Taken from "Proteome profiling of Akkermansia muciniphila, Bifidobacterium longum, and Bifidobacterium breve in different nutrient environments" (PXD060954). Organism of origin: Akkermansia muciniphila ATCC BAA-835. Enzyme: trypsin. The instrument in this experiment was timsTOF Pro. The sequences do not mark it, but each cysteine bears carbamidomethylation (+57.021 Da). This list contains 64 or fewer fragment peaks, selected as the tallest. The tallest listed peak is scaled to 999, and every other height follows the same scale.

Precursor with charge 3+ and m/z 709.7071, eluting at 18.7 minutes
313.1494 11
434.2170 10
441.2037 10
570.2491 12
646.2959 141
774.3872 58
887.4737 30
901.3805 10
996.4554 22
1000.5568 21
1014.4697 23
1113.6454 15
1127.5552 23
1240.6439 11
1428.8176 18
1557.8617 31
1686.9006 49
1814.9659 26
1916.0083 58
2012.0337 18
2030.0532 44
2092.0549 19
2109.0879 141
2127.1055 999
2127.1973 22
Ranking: {"PNTQEETTLILLKPDCVR": "very strong"}
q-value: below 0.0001; Protein match: nucleoside-diphosphate kinase (Amuc_1580, B2ULL3); Residues: 2-19; Residues whose order the peaks leave open: P14-D15, C16-R18
Assignments: 313.1494 is b3, 434.2170 is y3, 441.2037 is b4, 570.2491 is b5, 646.2959 is y5, 774.3872 is y6, 887.4737 is y7, 901.3805 is b8, 996.4554 is b9-H2O, 1000.5568 is y8, 1014.4697 is b9, 1113.6454 is y9, 1127.5552 is b10, 1240.6439 is b11, 1428.8176 is y12, 1557.8617 is y13, 1686.9006 is y14, 1814.9659 is y15, 1916.0083 is y16, 2012.0337 is y17-H2O, 2030.0532 is y17, 2127.1055 is precursor